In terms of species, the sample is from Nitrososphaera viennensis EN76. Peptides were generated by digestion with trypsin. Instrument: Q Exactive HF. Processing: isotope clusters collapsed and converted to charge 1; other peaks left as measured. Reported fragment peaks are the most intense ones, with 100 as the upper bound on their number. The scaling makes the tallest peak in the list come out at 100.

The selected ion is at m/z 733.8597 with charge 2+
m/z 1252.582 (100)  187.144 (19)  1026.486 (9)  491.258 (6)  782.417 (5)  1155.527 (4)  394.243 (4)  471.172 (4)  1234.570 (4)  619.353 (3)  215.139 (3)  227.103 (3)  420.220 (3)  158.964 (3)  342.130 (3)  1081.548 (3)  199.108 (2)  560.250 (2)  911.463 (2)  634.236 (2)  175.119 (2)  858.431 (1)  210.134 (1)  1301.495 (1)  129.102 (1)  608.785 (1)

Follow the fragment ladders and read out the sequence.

Taking the precursor at m/z 733.8597 with its charge of 2+, we get a neutral mass of 1465.705 Da.

y fragments, read from the C-terminus, starting with one water and one proton (19.018):
y1 175.119: +156.101 = R
y 420.220: +245.101 = a gap (could be M + N, in either order)
y 491.258: +71.038 = A
y 619.353: +128.095 = K
y 782.417: +163.064 = Y
y 911.463: +129.046 = E
y 1026.486: +115.023 = D
y 1155.527: +129.041 = E
y 1252.582: +97.055 = P
Gap between the last y ion and the whole peptide (MH+): 214.13 = a gap (could be L/I + T, in either order)

Sequence with mass gaps: (214.13 Da)PEDEYKA(245.101 Da)R.

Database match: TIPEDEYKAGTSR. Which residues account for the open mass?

TI weighs 214.132, for the gap of 214.13.
GTS weighs 245.101, for the gap of 245.101.
The peptide's calculated mass is 1465.705 Da.

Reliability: almost certain, 99%
Peak assignments: y1 at 175.119, a2 at 187.144, int PE-CO at 199.108, b2 at 215.139, int PE at 227.103, int PED at 342.130, y4 at 420.220, int PEDE at 471.172, y5 at 491.258, y6 at 619.353, int PEDEY at 634.236, y7 at 782.417, y8 at 911.463, y9 at 1026.486, y10 at 1155.527, y11-H2O at 1234.570, y11 at 1252.582